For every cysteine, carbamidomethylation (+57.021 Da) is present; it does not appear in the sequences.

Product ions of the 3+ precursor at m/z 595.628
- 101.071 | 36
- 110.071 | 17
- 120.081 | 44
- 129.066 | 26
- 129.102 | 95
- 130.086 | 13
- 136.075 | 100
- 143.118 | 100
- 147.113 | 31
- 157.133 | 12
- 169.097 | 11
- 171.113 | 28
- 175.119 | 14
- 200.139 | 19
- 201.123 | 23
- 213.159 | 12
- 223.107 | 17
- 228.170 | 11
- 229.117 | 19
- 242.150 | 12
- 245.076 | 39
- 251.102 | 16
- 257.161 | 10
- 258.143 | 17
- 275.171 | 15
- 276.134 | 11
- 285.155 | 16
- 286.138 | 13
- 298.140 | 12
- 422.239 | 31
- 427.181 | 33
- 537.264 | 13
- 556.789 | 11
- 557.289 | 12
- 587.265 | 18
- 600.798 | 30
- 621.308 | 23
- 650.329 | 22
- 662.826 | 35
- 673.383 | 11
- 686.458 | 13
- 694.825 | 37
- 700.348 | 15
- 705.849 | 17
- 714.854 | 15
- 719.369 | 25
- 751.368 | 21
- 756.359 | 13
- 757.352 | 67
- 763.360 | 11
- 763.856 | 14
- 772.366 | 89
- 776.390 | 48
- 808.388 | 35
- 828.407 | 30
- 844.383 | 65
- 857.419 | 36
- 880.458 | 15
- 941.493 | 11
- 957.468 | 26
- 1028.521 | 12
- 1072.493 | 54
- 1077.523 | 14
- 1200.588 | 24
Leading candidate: AGIDEVKDLSYGDFQK, probability 99%
Bonds covered: 14 of 15; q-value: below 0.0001; Neutral mass: 1783.862 Da
Fragment annotation: 143.118 [int(GI-CO)]; 136.075 [immonium Y]; 129.102 [y1-H2O]; 772.366 [y13++]; 757.352 [y6]; 844.383 [y7]; 1072.493 [y9]; 120.081 [immonium F]; 245.076 [int(DE)]; 101.071 [a2]; 857.419 [y15++]; 147.113 [y1]; 422.239 [y3]; 828.407 [b8]; 600.798 [y10++]; 171.113 [int(GI)]; 129.066 [b2]; 957.468 [y8]; 1200.588 [y10]; 201.123 [int(LS)]; 650.329 [y11++]; 229.117 [int(ID)]; 223.107 [int(SY-CO)]; 705.849 [y12-H2O++]; 258.143 [y2-NH3]; 251.102 [int(SY)]; 714.854 [y12++]; 275.171 [y2]; 763.856 [y13-NH3++]; 130.086 [y1-NH3]; 537.264 [y4]; 286.138 [int(GID)]; 242.150 [b3]; 1028.521 [b10]; 228.170 [int(VK)]; 763.360 [y13-H2O++]; 941.493 [b9]; 276.134 [int(FQ)]; 257.161 [y2-H2O]

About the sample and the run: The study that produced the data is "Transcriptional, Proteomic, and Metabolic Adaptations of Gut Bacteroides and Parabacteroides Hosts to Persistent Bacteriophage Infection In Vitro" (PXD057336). Protein cleavage by trypsin. Acquired on Orbitrap Exploris 480 with HCD.